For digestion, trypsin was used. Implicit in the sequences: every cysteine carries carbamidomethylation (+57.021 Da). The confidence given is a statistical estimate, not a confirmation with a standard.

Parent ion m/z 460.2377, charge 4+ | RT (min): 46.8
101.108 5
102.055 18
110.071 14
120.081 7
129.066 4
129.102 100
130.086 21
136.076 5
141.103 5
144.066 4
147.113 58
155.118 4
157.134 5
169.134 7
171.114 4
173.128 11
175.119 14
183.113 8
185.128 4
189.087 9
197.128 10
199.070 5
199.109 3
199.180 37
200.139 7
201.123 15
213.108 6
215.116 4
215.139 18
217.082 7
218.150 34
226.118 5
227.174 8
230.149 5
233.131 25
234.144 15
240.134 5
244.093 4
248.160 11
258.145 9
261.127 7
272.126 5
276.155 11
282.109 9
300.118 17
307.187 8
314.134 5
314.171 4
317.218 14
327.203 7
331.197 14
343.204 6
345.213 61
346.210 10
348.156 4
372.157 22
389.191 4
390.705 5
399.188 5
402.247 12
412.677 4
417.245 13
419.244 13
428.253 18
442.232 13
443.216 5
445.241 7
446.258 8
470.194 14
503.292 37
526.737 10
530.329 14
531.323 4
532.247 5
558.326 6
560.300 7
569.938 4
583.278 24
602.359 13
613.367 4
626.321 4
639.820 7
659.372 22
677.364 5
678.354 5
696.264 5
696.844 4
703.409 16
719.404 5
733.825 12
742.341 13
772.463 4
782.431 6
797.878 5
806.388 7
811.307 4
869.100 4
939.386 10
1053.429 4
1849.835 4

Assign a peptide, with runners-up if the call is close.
{"IIKDGEQHEDLNEVAK": "secure"}

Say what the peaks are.
147.113 y1+, 218.150 y2+, 317.218 y3+, 446.258 y4+, 560.300 y5+, 742.341 y13++, 806.388 y14++, 227.174 b2+, 583.278 b10++, 389.191 b10+++, 639.820 b11++, 696.844 b12++, 129.102 y1-H2O+, 130.086 y1-NH3+, 200.139 y2-H2O+, 201.123 y2-NH3+, 428.253 y4-H2O+, 733.825 y13-NH3++, 797.878 y14-NH3++, 169.134 b3-H2O++, 199.180 a2+, 101.108 imm. K, 102.055 imm. E, 110.071 imm. H
Further peaks fit a co-eluting peptide: M[+15.9949]LTINPSK (2+, m/z 460.25): 234.144 y2+, 261.127 b2+, 331.197 y3+, 445.241 y4+, 558.326 y5+, 659.372 y6+